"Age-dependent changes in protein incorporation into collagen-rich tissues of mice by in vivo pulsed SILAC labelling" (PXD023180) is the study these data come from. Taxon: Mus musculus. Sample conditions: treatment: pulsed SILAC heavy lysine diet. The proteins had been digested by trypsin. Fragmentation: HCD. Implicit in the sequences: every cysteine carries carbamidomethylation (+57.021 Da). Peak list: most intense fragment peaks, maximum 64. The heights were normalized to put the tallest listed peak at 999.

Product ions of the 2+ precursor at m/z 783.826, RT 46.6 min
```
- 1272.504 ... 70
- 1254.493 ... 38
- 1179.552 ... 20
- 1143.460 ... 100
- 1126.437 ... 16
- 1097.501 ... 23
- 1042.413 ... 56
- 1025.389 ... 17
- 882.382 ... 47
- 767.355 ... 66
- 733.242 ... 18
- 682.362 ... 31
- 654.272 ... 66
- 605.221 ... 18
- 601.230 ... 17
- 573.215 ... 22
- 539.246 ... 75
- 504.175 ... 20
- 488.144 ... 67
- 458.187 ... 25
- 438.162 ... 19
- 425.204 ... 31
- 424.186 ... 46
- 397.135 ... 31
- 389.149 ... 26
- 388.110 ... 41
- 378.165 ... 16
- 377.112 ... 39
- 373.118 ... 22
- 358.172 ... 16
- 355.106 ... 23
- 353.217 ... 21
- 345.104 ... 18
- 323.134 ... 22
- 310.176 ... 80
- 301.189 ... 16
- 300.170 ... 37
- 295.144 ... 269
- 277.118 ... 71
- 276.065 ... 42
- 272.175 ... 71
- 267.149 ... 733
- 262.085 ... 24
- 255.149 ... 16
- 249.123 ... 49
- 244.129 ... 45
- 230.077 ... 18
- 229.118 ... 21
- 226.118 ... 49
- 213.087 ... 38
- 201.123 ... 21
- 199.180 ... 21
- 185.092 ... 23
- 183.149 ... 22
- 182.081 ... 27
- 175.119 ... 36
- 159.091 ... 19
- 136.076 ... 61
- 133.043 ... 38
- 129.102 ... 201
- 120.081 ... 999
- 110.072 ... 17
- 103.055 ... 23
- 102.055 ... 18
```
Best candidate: FFETCDLDNDKY
Est. probability: 0.99
Modified residues: only the fixed ones
Elemental formula: C69H95N15O25S
Calculated monoisotopic mass: 1565.6344 Da
Share of listed intensity explained: 77%
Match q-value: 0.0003
Protein match: SPARC (Sparc, P07214)
Protein positions: 268-279
Species: Mus musculus
Termini: one end was not made by the enzyme
Order taken from the database: none
Interpreted peaks:
```
- 1272.504 ... 70 [y10]
- 1254.493 ... 38 [y10-H2O]
- 1179.552 ... 20 [?]
- 1143.460 ... 100 [y9]
- 1126.437 ... 16 [y9-NH3]
- 1097.501 ... 23 [?]
- 1042.413 ... 56 [y8]
- 1025.389 ... 17 [y8-NH3]
- 882.382 ... 47 [y7]
- 767.355 ... 66 [y6]
- 733.242 ... 18 [?]
- 682.362 ... 31 [?]
- 654.272 ... 66 [y5]
- 605.221 ... 18 [?]
- 601.230 ... 17 [?]
- 573.215 ... 22 [?]
- 539.246 ... 75 [y4]
- 504.175 ... 20 [int(CDLD)]
- 488.144 ... 67 [?]
- 458.187 ... 25 [int(DLDN)]
- 438.162 ... 19 [?]
- 425.204 ... 31 [y3]
- 424.186 ... 46 [b3]
- 397.135 ... 31 [?]
- 389.149 ... 26 [int(CDL)]
- 388.110 ... 41 [?]
- 378.165 ... 16 [int(FET)]
- 377.112 ... 39 [int(TCD)]
- 373.118 ... 22 [?]
- 358.172 ... 16 [int(NDK)]
- 355.106 ... 23 [?]
- 353.217 ... 21 [?]
- 345.104 ... 18 [int(DND)]
- 323.134 ... 22 [?]
- 310.176 ... 80 [y2]
- 301.189 ... 16 [?]
- 300.170 ... 37 [?]
- 295.144 ... 269 [b2]
- 277.118 ... 71 [int(FE)]
- 276.065 ... 42 [int(CD)]
- 272.175 ... 71 [?]
- 267.149 ... 733 [a2]
- 262.085 ... 24 [int(TC)]
- 255.149 ... 16 [?]
- 249.123 ... 49 [int(FE-CO)]
- 244.129 ... 45 [int(DK)]
- 230.077 ... 18 [int(DN)]
- 229.118 ... 21 [int(DL)]
- 226.118 ... 49 [?]
- 213.087 ... 38 [?]
- 201.123 ... 21 [int(DL-CO)]
- 199.180 ... 21 [?]
- 185.092 ... 23 [?]
- 183.149 ... 22 [?]
- 182.081 ... 27 [y1]
- 175.119 ... 36 [?]
- 159.091 ... 19 [?]
- 136.076 ... 61 [imm. Y]
- 133.043 ... 38 [imm. C(cam)]
- 129.102 ... 201 [?]
- 120.081 ... 999 [imm. F]
- 110.072 ... 17 [?]
- 103.055 ... 23 [?]
- 102.055 ... 18 [imm. E]
```